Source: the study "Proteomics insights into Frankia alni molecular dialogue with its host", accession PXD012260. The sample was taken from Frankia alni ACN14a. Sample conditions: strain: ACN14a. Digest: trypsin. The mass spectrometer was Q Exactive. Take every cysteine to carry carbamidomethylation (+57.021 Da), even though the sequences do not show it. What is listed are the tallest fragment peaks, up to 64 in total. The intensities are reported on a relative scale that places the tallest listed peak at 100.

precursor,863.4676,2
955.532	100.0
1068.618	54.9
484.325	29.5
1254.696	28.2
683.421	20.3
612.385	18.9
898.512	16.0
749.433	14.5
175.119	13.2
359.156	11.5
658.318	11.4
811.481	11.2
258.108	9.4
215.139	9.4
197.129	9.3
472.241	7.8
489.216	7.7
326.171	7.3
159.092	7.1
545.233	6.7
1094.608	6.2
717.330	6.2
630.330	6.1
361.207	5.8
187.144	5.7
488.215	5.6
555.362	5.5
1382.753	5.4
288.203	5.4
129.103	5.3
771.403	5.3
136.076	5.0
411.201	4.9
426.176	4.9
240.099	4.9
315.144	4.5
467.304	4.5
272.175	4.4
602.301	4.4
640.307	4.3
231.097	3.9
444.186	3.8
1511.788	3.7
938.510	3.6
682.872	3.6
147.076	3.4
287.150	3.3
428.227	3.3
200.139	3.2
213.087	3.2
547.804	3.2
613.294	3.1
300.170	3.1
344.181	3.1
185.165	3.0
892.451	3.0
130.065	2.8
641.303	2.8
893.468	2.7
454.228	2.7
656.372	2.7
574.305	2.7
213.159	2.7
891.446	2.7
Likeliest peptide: ITEQWLGSQAGAPVLR
ID confidence: confident, 99%
Modified residues: none
Theoretical neutral mass: 1724.9210 Da
Mass error: -0.2 ppm
Bond coverage: 13 of 15
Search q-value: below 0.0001
Precursor neutral mass: 1724.921 Da
Order not shown by the fragments: I1-T2, P13-V14
What each peak is:
- 175.12: y1
- 288.20: y2
- 484.33: y4
- 555.36: y5
- 612.39: y6
- 683.42: y7
- 811.48: y8
- 898.51: y9
- 955.53: y10
- 1068.62: y11
- 1254.70: y12
- 1382.75: y13
- 1511.79: y14
- 215.14: b2
- 344.18: b3
- 472.24: b4
- 658.32: b5
- 771.40: b6
- 938.51: y10-NH3
- 682.87: y13-H2O++
- 197.13: b2-H2O
- 326.17: b3-H2O
- 454.23: b4-H2O
- 640.31: b5-H2O
- 187.14: a2
- 630.33: a5
- 185.17: VL-CO internal
- 213.09: TE-H2O internal
- 213.16: VL internal
- 231.10: TE internal
- 240.10: EQ-H2O internal
- 258.11: EQ internal
- 272.18: WL-CO internal
- 287.15: QW-CO internal
- 300.17: WL internal
- 315.14: QW internal
- 359.16: TEQ internal
- 426.18: EQW-H2O internal
- 428.23: QWL internal
- 444.19: EQW internal
- 545.23: TEQW internal
- 159.09: W immonium